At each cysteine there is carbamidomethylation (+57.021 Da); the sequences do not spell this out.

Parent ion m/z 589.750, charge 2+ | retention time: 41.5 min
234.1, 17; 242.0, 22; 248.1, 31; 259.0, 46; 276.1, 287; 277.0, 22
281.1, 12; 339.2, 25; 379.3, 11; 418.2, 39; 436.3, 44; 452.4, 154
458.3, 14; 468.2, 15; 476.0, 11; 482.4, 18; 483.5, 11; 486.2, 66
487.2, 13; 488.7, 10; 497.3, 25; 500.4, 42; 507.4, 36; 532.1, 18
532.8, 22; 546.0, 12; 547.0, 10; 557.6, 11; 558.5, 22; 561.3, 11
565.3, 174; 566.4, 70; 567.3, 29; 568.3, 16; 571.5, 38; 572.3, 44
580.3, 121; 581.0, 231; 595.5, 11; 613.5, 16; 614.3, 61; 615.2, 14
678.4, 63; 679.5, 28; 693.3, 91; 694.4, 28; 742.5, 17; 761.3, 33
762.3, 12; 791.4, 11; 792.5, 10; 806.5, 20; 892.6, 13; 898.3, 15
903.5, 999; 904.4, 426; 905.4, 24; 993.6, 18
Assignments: y3 418.2; y4 565.3; y5 693.3; y6 806.5; y7 903.5; y7 2+ 452.4; b2 276.1; b4 486.2; b5 614.3; b6 761.3; b2-NH3 259.0; a2 248.1; p-H2O 2+ 581.0; b4 isotope 487.2; y4 isotope 566.4; b5 isotope 615.2; y5 isotope 694.4; b6 isotope 762.3; y7 isotope 904.4
Sequences that fit:
#1 DCPLQFHDF 0.99
Matched intensity: 75%
Bond coverage: 5 of 8
Cleavage: one end was not made by the enzyme

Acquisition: Recorded for this sample: run type: standard; material: synthetic tryptic peptide pool. Instrument = Orbitrap Fusion ETD; fragmentation = CID. Fragments were measured at unit resolution, so match them within 0.5 m/z. The sample consists of synthetic peptides.